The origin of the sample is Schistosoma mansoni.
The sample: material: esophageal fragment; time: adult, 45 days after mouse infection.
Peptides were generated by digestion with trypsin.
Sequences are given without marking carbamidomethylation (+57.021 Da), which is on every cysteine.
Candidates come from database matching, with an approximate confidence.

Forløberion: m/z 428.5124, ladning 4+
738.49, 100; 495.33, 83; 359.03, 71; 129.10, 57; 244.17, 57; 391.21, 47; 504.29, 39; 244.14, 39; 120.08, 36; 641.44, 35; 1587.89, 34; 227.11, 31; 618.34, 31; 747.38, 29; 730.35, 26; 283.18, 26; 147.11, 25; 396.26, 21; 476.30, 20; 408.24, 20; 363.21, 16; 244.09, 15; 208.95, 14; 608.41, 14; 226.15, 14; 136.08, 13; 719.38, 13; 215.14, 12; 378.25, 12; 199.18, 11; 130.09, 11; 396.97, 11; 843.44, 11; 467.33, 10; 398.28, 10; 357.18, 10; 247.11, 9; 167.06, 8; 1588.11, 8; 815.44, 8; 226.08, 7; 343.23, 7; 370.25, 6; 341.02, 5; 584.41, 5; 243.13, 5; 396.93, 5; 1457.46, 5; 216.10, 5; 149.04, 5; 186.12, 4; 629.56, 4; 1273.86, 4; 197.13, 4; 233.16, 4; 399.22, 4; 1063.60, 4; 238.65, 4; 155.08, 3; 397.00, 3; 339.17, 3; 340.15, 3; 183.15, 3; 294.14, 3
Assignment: SRFINEILPGKLVPK
Est. probability: 99%
Mods: none
Chemical formula: C80H135N21O20
Monoisotopic mass: 1710.0192 Da
Error: +0.7 ppm
Intensity explained: 74%
Bonds covered: 11 of 14
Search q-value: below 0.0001
Residues whose order the peaks leave open: S1-R2, K11-L12
Fragment annotation: 147.11: y1; 244.17: y2; 343.23: y3; 584.41: y5; 641.44: y6; 738.49: y7; 244.14: b2; 391.21: b3; 504.29: b4; 618.34: b5; 747.38: b6; 129.10: y1-H2O; 130.09: y1-NH3; 226.15: y2-H2O; 227.11: b2-NH3; 730.35: b6-NH3; 843.44: b7-NH3; 363.21: a3; 476.30: a4; 719.38: a6; 155.08: int PG; 186.12: int GK; 197.13: int VP; 215.14: int EI-CO; 216.10: int NE-CO; 226.08: int NE-H2O; 243.13: int EI; 244.09: int NE; 283.18: int PGK; 339.17: int INE-H2O; 357.18: int INE; 396.26: int LPGK; 398.28: int GKLV; 495.33: int PGKLV; 120.08: Imm-F